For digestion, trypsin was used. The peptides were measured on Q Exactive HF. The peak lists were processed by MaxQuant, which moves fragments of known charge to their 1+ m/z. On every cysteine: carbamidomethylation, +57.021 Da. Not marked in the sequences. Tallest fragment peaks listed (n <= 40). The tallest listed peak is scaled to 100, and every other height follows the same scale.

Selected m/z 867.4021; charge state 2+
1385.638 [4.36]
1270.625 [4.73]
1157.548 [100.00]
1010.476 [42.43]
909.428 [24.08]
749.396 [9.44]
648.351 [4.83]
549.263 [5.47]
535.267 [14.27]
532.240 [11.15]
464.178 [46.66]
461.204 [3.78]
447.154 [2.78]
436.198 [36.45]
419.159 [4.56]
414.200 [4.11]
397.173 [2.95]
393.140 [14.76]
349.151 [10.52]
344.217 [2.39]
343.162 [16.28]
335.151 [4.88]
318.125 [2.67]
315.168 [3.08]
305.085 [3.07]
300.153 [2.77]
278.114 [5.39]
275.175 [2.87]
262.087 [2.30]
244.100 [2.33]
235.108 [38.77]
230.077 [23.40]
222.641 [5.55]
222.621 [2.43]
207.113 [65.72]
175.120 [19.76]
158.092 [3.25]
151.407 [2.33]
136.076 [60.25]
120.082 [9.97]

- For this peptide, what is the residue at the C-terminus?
  R (arginine).

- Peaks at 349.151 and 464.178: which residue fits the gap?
  They sit 115.027 apart, and that matches aspartate (D) (residue mass 115.027).

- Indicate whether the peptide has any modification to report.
  No, none.

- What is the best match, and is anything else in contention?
  AYNDIFTCTLVTCR (prob. 99%)

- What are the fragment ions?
  y1 at 175.120, y2 at 335.151, y3 at 436.198, y4 at 535.267, y5 at 648.351, y6 at 749.396, y7 at 909.428, y8 at 1010.476, y9 at 1157.548, y10 at 1270.625, b2 at 235.108, b3 at 349.151, b4 at 464.178, y1-NH3 at 158.092, y2-NH3 at 318.125, b4-NH3 at 447.154, a2 at 207.113, int. ND at 230.077, int. TC at 262.087, int. YN at 278.114, int. NDI at 343.162, int. YND at 393.140, imm F at 120.082, imm Y at 136.076

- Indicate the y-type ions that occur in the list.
  y1, y2, y3, y4, y5, y6, y7, y8, y9 and y10.

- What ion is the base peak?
  m/z 1157.548 is y9: the last 9 residues (FTCTLVTCR), charge 1+.

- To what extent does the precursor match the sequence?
  The calculated m/z is 867.4029, so the error is -0.9 ppm.

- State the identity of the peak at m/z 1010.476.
  m/z 1010.476 represents y8, namely the last 8 residues (TCTLVTCR), charge 1+.